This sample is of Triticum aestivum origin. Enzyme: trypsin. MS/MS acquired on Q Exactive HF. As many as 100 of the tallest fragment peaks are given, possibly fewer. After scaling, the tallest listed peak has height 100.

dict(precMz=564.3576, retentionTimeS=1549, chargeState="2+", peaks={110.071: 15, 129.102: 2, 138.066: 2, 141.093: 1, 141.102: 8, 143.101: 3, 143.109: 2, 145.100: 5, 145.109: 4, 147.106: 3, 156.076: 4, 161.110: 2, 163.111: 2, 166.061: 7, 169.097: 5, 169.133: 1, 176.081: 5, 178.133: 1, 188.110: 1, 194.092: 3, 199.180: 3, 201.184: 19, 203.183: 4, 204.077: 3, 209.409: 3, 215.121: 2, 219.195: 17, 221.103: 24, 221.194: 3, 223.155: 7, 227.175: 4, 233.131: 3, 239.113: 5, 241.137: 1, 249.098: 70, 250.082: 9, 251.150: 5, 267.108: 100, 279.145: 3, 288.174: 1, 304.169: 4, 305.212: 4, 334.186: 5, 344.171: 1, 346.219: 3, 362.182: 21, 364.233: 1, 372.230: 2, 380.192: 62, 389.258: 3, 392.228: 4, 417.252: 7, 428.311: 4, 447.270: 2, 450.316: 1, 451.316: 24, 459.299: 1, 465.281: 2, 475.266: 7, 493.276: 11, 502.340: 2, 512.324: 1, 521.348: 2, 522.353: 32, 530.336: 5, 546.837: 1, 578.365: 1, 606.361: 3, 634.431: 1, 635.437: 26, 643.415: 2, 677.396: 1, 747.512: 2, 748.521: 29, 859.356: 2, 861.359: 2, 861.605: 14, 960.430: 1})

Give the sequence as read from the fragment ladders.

The precursor appears at m/z 564.3576 with charge 2+; its neutral mass is 1126.701 Da.

In the y series, reading runs from the C-terminus and begins at water plus a proton (19.018):
y1 451.316: +432.298 = K(+304.21)
y2 522.353: +71.037 = A
y3 635.437: +113.084 = L/I
y4 748.521: +113.084 = L/I
y5 861.605: +113.084 = L/I
Subtract the last y ion from the whole peptide (MH+): 266.10 = a gap (could be E + H, in either order)

Series: b; read from: N-terminus; start: a proton (1.007):
b2 267.108: +266.101 = a gap (could be E + H, in either order)
b3 380.192: +113.084 = L/I
b4 493.276: +113.084 = L/I
b5 606.361: +113.085 = L/I
b6 677.396: +71.035 = A
Mass difference, last b ion to MH+ minus H2O: 432.30 = K(+304.21)

These steps get as far as <gap 266.101>LLLAK(+304.21), leaving the gaps open. L = Leu or Ile.

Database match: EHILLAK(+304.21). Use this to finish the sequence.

- EH: calculated 266.102, observed 266.101
Peptide mass: 1126.702 Da (calculated).

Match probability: 0.95
Matched peaks:
  110.071 imm(H)
  199.180 int. IL-28
  223.155 int. HI-28
  227.175 int. IL
  239.113 a2
  249.098 b2-18
  251.150 int. HI
  267.108 b2
  305.212 cleaved tag
  362.182 b3-18
  364.233 int. HIL
  380.192 b3
  451.316 y1
  465.281 a4
  475.266 b4-18
  493.276 b4
  522.353 y2
  578.365 a5
  606.361 b5
  635.437 y3
  677.396 b6
  748.521 y4
  861.605 y5